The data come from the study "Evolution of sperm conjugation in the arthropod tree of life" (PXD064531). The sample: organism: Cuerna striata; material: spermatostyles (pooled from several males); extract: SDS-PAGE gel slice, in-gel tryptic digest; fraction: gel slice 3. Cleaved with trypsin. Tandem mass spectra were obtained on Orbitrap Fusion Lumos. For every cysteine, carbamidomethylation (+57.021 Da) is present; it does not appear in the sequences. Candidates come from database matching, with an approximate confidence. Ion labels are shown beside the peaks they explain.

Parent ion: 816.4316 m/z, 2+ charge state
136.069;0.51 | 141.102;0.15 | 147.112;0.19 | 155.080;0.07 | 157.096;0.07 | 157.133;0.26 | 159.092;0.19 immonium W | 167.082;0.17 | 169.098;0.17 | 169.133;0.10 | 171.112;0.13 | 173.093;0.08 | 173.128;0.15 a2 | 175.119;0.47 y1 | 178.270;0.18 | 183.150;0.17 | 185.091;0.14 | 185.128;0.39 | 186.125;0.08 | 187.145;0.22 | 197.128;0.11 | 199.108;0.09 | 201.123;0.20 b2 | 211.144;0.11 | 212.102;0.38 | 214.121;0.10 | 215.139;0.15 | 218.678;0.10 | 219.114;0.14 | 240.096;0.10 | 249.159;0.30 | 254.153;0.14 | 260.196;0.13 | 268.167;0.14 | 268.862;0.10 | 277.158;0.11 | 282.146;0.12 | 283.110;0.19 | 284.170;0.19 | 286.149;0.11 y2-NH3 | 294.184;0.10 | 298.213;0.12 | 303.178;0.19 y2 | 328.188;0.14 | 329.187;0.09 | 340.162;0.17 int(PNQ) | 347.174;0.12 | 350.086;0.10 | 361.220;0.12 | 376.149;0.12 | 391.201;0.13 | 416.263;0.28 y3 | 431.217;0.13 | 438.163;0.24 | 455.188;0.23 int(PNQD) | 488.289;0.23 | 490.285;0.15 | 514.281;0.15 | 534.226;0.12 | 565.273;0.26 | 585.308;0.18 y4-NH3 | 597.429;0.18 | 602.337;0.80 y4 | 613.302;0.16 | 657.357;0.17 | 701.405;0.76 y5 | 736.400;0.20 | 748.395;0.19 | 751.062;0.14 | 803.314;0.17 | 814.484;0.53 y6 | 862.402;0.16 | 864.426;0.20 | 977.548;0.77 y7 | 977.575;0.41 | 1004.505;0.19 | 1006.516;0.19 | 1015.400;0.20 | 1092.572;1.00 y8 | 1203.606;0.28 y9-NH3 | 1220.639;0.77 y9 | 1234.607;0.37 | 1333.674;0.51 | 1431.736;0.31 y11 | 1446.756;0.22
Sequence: LSPNQDYLVWLQR
Probability correct: 99%
Mods: none
Elemental formula: C75H114N20O21
Matched intensity: 38%
Bond coverage: 10 of 12
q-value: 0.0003
Protein match: acylaminoacyl-peptidase (g.32372, A0A1B6FVD6)
Residues the ladder does not order: L1-S2, P3-N4